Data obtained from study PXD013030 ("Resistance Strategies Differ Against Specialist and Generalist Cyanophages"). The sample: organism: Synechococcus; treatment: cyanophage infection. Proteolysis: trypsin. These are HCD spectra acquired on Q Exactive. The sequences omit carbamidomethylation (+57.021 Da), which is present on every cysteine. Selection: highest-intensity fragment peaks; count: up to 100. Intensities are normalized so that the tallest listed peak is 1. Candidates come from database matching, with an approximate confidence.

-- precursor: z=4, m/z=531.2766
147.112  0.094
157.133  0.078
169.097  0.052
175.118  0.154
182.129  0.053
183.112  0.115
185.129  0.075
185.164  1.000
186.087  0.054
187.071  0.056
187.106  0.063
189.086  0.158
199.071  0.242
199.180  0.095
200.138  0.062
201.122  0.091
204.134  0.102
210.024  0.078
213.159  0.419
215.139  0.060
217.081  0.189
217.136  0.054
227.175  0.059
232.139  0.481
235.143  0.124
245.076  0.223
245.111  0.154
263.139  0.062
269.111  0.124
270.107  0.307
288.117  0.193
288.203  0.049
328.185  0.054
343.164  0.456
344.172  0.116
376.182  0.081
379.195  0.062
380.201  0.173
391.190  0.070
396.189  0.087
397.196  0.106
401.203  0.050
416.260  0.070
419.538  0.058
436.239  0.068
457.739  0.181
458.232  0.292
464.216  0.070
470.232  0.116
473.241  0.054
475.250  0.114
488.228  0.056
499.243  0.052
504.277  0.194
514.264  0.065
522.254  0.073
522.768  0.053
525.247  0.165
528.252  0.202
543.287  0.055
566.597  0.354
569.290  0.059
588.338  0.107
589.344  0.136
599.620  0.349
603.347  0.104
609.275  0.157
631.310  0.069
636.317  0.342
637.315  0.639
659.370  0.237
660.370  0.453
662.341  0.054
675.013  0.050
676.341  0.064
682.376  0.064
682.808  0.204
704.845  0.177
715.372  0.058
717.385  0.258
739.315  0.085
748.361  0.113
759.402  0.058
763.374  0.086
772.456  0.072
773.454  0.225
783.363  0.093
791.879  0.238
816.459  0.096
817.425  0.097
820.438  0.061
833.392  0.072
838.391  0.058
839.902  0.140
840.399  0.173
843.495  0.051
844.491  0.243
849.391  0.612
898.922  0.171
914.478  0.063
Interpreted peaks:
175.12  y1 +R
232.14  y2 +G
715.37  y7
436.24  y8^2 +R
543.29  y10^2 +VD
636.32  y12^2 +GE
704.85  y13^2 +H
470.23  y13^3
748.36  y14^2 +S
499.24  y14^3
791.88  y15^2 +S
528.25  y15^3
849.39  y16^2 +D
566.60  y16^3
898.92  y17^2 +V
599.62  y17^3
637.32  y18^3 +L
675.01  y19^3 +I
213.16  b2 +VI
514.26  y5-NH3
783.36  y15-NH3^2
185.16  a2
328.19  internal LVD
Hits:
* VILVDSSHGEVDRPSLADGR (99%)
Mods: none
Molecular formula: C89H148N28O32
Monoisotopic mass: 2121.0814 Da
Precursor mass error: -2.0 ppm
Intensity explained: 39%
Cleavages seen: 13 of 19
Neutral mass: 2121.077 Da
Order taken from the database: G9-E10, V11-D12, P14-D18
Likely interfering peptide: DTALAIVNDK (2+, m/z 530.29): y1 147.11, b2 217.08, b3 288.12, y3 376.18, b4 401.20, y4 475.25, y6 659.37, y7 772.46, y8 843.50